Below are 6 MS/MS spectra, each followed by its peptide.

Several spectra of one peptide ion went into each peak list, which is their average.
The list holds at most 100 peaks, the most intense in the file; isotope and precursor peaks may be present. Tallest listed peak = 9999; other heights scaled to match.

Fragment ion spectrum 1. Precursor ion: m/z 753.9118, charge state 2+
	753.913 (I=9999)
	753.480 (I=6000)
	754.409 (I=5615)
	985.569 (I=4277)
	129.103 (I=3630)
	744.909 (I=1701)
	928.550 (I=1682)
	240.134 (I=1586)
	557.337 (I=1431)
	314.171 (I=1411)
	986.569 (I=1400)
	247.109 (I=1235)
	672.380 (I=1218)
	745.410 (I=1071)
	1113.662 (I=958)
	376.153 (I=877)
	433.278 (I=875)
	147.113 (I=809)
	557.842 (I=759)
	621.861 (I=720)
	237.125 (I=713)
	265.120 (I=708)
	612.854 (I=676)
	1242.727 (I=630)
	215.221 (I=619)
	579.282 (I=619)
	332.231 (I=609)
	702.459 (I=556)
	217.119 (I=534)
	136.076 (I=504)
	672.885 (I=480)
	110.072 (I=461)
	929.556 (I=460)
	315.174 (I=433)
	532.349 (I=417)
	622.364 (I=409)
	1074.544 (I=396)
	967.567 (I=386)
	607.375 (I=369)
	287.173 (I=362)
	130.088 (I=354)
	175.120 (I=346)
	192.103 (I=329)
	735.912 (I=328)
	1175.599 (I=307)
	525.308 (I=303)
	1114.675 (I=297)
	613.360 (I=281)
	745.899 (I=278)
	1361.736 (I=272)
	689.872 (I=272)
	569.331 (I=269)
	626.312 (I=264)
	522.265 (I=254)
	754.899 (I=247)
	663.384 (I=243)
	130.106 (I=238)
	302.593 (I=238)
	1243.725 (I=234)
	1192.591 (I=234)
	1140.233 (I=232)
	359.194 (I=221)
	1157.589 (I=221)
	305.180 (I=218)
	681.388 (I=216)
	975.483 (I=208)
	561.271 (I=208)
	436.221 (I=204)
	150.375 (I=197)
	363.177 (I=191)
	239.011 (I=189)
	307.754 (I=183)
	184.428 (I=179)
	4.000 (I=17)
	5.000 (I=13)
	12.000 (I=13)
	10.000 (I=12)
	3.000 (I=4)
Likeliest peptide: YTEKGPEGLVTGKK (99%)
Fragment matches:
- 147.113: y(1)
- 332.231: y(3)
- 433.278: y(4)
- 532.349: y(5)
- 702.459: y(7)
- 928.550: y(9)
- 985.569: y(10)
- 1113.662: y(11)
- 557.337: y(11)++
- 1242.727: y(12)
- 621.861: y(12)++
- 672.380: y(13)++
- 265.120: b(2)
- 522.265: b(4)
- 579.282: b(5)
- 975.483: b(9)
- 1074.544: b(10)
- 1175.599: b(11)
- 129.103: y(1)-H2O
- 130.088: y(1)-NH3
- 967.567: y(10)-H2O
- 612.854: y(12)-H2O++
- 663.384: y(13)-H2O++
- 247.109: b(2)-H2O
- 376.153: b(3)-H2O
- 561.271: b(5)-H2O
- 1157.589: b(11)-H2O
- 237.125: a(2)
- 744.909: precursor-H2O++
- 753.913: precursor++
- 287.173: int(TGK)
- 359.194: int(TEK)
- 136.076: Y immonium
- 130.106: y(1)-H2O iso1
- 557.842: y(11)++ iso1
- 613.360: y(12)-H2O++ iso1
- 622.364: y(12)++ iso1
- 672.885: y(13)++ iso1
- 745.410: precursor-H2O++ iso1
- 754.409: precursor++ iso1
- 754.899: precursor++ iso2
- 929.556: y(9) iso1
- 986.569: y(10) iso1
- 1114.675: y(11) iso1
- 1243.725: y(12) iso1

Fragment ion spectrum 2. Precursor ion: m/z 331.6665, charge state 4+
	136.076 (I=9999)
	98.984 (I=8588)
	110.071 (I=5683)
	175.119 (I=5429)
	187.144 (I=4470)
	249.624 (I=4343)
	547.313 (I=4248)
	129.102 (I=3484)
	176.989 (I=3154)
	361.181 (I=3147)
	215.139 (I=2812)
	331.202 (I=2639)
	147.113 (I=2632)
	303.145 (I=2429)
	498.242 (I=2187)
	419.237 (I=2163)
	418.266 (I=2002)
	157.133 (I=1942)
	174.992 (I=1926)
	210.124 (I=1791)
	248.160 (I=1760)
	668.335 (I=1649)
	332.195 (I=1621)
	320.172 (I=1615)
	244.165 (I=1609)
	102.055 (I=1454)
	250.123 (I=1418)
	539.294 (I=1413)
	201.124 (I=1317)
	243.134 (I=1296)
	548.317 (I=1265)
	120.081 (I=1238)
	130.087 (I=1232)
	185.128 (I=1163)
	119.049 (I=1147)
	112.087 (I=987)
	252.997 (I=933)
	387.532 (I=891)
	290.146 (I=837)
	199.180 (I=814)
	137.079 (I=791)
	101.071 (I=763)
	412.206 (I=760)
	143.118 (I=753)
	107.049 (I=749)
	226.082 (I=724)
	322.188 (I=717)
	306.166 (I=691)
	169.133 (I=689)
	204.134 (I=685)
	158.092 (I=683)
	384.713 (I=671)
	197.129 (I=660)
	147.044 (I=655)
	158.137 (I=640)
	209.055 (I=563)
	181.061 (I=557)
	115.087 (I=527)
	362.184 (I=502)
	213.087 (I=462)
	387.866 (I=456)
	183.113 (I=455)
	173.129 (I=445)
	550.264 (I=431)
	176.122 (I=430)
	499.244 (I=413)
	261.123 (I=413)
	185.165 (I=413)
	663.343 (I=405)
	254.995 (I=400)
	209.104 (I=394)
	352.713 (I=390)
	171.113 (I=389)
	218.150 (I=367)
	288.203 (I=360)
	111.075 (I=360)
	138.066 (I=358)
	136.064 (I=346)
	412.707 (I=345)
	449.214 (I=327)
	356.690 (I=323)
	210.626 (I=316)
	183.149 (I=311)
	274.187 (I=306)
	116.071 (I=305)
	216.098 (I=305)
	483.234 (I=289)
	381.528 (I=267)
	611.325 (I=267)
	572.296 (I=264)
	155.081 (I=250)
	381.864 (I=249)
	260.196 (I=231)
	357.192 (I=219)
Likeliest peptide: YRYETLHADR (99%)
Fragment matches:
- 175.119: y(1)
- 290.146: y(2)
- 361.181: y(3)
- 498.242: y(4)
- 249.624: y(4)++
- 611.325: y(5)
- 306.166: y(5)++
- 356.690: y(6)++
- 387.532: y(9)+++
- 320.172: b(2)
- 483.234: b(3)
- 158.092: y(1)-NH3
- 412.206: y(7)-H2O++
- 303.145: b(2)-NH3
- 322.188: int(LHA)
- 449.214: int(RYE)
- 550.264: int(RYET)
- 102.055: E immonium
- 110.071: H immonium
- 112.087: R-NH3 immonium
- 136.076: Y immonium
- 111.075: H immonium iso1
- 137.079: Y immonium iso1
- 176.122: y(1) iso1
- 250.123: y(4)++ iso1
- 357.192: y(6)++ iso1
- 362.184: y(3) iso1
- 387.866: y(9)+++ iso1
- 412.707: y(7)-H2O++ iso1
- 499.244: y(4) iso1

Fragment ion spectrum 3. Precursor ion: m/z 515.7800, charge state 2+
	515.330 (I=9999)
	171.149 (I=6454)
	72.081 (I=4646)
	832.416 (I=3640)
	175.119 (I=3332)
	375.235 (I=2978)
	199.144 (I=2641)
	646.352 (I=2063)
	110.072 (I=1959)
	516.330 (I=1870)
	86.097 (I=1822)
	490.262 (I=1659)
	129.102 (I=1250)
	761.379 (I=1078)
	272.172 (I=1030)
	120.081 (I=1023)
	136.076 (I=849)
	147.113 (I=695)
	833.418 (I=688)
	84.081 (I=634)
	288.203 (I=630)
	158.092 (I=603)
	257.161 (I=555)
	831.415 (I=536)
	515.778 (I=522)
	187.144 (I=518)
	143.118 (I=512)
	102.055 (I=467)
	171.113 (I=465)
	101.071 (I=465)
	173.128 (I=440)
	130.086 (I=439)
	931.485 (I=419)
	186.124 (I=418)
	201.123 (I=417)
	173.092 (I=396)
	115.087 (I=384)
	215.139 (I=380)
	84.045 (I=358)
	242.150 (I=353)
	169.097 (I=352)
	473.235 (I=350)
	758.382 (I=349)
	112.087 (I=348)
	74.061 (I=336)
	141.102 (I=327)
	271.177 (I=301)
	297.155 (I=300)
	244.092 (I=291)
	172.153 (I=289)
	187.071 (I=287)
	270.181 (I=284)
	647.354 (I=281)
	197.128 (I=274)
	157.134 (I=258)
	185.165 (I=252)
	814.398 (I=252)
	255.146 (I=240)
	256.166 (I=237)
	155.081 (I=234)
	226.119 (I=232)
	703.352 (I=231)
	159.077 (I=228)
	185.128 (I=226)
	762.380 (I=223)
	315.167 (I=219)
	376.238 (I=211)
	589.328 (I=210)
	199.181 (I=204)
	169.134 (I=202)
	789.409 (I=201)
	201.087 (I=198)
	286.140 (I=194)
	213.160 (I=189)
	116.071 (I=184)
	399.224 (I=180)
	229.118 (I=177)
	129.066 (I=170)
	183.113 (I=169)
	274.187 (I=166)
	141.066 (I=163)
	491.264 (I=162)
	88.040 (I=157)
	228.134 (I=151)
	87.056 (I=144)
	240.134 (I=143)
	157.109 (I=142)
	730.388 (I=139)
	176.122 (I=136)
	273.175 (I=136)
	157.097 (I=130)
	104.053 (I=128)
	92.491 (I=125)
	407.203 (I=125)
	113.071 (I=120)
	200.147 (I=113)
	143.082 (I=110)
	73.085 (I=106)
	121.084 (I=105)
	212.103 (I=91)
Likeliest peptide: VVADGVN(deam)SLR (99%)
Fragment matches:
- 175.119: y(1)
- 288.203: y(2)
- 375.235: y(3)
- 490.262: y(4)
- 589.328: y(5)
- 646.352: y(6)
- 761.379: y(7)
- 832.416: y(8)
- 931.485: y(9)
- 199.144: b(2)
- 270.181: b(3)
- 157.109: y(1)-H2O
- 158.092: y(1)-NH3
- 271.177: y(2)-NH3
- 473.235: y(4)-NH3
- 315.167: y(6)-NH3++
- 814.398: y(8)-H2O
- 171.149: a(2)
- 515.778: precursor++
- 129.102: int(GV-CO)
- 143.118: int(VA-CO)
- 157.097: int(GV)
- 159.077: int(AD-CO)
- 171.113: int(VA)
- 173.128: int(SL-CO)
- 183.113: int(SL-H2O)
- 187.071: int(AD)
- 201.123: int(SL)
- 244.092: int(ADG)
- 286.140: int(VAD)
- 72.081: V immonium
- 86.097: L/I immonium
- 88.040: D immonium
- 112.087: R-NH3 immonium
- 73.085: V immonium iso1
- 172.153: a(2) iso1
- 176.122: y(1) iso1
- 200.147: b(2) iso1
- 376.238: y(3) iso1
- 491.264: y(4) iso1
- 647.354: y(6) iso1
- 762.380: y(7) iso1
- 833.418: y(8) iso1

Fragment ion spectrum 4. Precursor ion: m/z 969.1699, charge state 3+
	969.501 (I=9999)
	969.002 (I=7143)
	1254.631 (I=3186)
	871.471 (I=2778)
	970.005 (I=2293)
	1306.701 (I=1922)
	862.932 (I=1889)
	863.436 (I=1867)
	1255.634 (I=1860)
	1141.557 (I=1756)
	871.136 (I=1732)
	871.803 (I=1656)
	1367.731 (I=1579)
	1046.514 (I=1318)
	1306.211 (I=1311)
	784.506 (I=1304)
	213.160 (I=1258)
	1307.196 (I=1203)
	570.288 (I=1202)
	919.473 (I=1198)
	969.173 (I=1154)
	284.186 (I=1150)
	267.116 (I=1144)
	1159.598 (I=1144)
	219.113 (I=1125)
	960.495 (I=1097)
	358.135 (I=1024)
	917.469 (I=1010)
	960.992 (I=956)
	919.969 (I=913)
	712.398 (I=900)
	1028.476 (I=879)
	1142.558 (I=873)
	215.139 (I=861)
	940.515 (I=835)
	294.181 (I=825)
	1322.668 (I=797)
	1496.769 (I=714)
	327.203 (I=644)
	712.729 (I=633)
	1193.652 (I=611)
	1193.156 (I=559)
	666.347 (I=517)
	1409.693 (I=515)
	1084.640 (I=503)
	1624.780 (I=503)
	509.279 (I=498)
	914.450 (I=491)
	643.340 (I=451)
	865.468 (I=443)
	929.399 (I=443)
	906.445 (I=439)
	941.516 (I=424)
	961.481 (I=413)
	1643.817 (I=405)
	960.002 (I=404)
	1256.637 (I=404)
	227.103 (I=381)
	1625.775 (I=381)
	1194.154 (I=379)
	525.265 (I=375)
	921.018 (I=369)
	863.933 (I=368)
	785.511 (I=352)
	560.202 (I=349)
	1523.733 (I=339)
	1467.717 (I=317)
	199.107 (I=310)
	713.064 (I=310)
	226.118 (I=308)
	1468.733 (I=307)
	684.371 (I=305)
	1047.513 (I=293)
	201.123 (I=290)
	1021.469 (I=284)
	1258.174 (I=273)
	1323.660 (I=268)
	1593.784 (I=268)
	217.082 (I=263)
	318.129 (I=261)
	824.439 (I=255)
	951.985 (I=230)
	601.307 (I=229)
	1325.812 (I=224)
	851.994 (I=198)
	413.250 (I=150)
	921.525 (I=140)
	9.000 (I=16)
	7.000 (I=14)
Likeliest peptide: YMPESMDIVHYVDKLDGKPLLTGKR (90%)
Fragment matches:
- 784.506: y(7)
- 1084.640: y(10)
- 1325.812: y(12)
- 851.994: y(15)++
- 1193.156: y(21)++
- 1306.211: y(23)++
- 871.136: y(23)+++
- 712.398: y(13)-NH3++
- 267.116: a(2)
- 969.173: precursor+++
- 785.511: y(7) iso1
- 871.471: y(23)+++ iso1
- 871.803: y(23)+++ iso2
- 1193.652: y(21)++ iso1
- 1194.154: y(21)++ iso2
- 1306.701: y(23)++ iso1
- 1307.196: y(23)++ iso2

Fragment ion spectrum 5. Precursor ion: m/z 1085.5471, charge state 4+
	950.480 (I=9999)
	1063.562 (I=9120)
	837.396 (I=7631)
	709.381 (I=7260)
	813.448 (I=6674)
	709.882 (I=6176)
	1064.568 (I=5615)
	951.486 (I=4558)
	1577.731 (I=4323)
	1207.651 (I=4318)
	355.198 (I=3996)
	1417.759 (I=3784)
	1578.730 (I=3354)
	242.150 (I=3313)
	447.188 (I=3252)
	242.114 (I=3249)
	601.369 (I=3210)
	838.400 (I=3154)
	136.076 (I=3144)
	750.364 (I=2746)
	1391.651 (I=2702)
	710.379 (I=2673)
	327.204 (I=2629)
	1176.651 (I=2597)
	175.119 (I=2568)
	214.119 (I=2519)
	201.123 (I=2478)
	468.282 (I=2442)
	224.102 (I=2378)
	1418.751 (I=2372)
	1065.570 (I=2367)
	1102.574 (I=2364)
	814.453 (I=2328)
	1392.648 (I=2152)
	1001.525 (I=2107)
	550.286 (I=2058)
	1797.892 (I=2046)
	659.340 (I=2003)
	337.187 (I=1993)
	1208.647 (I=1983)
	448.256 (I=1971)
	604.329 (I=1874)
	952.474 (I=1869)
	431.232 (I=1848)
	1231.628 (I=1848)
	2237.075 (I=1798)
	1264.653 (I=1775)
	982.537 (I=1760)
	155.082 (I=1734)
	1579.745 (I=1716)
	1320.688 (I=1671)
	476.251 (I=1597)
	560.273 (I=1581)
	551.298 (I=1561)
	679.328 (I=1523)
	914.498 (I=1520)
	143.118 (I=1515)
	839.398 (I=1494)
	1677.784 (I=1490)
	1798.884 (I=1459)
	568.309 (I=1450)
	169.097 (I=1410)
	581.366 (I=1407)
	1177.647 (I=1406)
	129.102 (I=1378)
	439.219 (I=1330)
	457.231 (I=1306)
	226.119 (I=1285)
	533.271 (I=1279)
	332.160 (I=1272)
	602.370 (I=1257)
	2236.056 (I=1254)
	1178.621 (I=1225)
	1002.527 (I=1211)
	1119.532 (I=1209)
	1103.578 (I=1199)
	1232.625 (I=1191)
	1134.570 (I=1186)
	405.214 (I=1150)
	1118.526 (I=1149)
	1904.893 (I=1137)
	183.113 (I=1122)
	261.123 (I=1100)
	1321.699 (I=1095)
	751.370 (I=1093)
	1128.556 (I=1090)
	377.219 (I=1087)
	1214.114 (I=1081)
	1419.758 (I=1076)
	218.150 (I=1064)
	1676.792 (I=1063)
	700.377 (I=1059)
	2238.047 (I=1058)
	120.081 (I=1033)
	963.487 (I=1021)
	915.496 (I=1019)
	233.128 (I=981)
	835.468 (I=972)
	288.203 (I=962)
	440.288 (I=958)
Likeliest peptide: VVVYADM(ox)TGKEVIDYLTAVAQMKPDSGAYPQFANVSFVAK (90%)
Fragment matches:
- 218.150: y(2)
- 835.468: y(8)
- 982.537: y(9)
- 1207.651: y(11)
- 604.329: y(11)++
- 1797.892: y(17)
- 963.487: y(18)++
- 1128.556: y(21)++
- 1320.688: y(25)++
- 1231.628: y(34)+++
- 129.102: y(1)-H2O
- 201.123: y(2)-NH3
- 2238.047: y(21)-H2O
- 1119.532: y(21)-H2O++
- 120.081: F immonium
- 136.076: Y immonium
- 1208.647: y(11) iso1
- 1798.884: y(17) iso1

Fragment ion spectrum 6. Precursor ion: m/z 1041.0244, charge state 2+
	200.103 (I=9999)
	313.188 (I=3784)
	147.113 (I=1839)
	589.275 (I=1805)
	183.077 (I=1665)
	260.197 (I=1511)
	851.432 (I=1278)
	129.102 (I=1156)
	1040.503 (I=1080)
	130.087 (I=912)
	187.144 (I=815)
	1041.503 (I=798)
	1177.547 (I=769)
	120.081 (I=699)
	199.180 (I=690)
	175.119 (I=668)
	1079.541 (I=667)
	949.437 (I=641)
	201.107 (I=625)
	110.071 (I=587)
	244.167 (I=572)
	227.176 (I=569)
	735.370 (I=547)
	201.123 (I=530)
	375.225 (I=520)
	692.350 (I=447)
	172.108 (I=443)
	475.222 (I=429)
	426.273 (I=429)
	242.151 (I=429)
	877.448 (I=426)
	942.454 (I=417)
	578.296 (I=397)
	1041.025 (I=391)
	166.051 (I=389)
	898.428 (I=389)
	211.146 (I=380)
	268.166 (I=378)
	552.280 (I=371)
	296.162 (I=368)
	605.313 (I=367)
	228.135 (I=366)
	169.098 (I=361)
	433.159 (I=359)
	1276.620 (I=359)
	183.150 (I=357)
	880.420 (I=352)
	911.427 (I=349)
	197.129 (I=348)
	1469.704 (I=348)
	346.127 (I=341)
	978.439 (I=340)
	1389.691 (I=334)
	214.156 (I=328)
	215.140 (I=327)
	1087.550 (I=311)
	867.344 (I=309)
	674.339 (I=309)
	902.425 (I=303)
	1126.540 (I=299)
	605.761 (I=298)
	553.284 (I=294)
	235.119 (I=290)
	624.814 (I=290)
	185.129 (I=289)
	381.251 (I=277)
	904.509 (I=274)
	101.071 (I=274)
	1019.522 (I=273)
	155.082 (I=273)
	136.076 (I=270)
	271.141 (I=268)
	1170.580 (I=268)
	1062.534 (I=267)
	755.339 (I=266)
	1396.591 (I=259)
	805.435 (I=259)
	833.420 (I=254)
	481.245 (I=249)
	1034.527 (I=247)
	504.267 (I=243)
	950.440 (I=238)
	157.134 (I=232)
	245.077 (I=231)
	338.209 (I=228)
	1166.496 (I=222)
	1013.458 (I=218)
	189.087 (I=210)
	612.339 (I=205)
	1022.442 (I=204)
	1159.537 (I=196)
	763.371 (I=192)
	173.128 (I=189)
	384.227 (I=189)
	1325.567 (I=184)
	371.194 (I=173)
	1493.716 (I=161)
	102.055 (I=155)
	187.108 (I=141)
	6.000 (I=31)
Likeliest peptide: AQLLADLADLDVLSTEDLK plus a potassium ion in place of a proton (+37.956 Da), site not determined (99%)
Fragment matches:
- 147.113: y(1)
- 260.197: y(2)
- 375.225: y(3)
- 504.267: y(4)
- 605.313: y(5)
- 692.350: y(6)
- 805.435: y(7)
- 904.509: y(8)
- 1019.522: y(9)
- 1469.704: y(13)
- 735.370: y(13)++
- 200.103: b(2)
- 313.188: b(3)
- 426.273: b(4)
- 612.339: b(6)
- 949.437: b(9)
- 1062.534: b(10)
- 1177.547: b(11)
- 1276.620: b(12)
- 1389.691: b(13)
- 129.102: y(1)-H2O
- 130.087: y(1)-NH3
- 674.339: y(6)-H2O
- 183.077: b(2)-NH3
- 296.162: b(3)-NH3
- 1159.537: b(11)-H2O
- 172.108: a(2)
- 1034.527: a(10)
- 1041.025: precursor++
- 157.134: int(LA-CO)
- 173.128: int(LS-CO)
- 185.129: int(LA)
- 189.087: int(ST)
- 199.180: int(LL-CO)
- 201.123: int(LS)
- 214.156: int(QL-CO)
- 227.176: int(LL)
- 242.151: int(QL)
- 245.077: int(ED)
- 346.127: int(TED)
- 371.194: int(ADLA)
- 433.159: int(STED)
- 101.071: Q immonium
- 102.055: E immonium
- 201.107: b(2) iso1
- 950.440: b(9) iso1

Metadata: Biological source: Escherichia coli. Peptides were fragmented with HCD.